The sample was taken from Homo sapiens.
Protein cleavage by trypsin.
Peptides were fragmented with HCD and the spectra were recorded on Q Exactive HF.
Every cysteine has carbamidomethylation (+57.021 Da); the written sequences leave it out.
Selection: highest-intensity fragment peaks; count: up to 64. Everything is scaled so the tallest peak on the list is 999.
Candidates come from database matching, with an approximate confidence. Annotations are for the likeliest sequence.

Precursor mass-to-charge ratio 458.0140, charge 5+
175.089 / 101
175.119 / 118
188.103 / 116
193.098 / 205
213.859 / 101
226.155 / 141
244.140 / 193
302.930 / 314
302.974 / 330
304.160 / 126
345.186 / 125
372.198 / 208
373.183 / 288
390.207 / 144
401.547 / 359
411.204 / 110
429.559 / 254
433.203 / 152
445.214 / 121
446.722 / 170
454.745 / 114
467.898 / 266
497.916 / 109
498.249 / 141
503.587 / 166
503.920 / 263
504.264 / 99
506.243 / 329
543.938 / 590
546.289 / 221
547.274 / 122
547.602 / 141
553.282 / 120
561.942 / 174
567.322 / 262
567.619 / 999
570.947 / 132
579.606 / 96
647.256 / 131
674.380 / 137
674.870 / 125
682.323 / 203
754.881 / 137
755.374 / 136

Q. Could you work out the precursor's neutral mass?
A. 2285.034 Da, obtained as 5 × (m/z − 1.00728).

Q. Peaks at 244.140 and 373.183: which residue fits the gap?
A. Observed difference: 129.043. Matching residue: glutamate (E). Residue mass: 129.043.

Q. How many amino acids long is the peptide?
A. 18 residues.

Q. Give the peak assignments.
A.
175.119,y1 +R
304.160,y2 +E
433.203,y3 +E
546.289,y4 +L
674.380,y5 +K
454.745,y7²⁺ +YA
567.322,y9²⁺ +PK
674.870,y11²⁺ +NT
754.881,y12²⁺ +C
503.587,y12³⁺
547.274,y13³⁺ +M
244.140,b2 +RS
373.183,b3 +E
647.256,b5 +CN
345.186,a3
503.920,y12³⁺+i

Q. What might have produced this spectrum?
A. RSECNMCNTPKYAKLEER, probability 0.99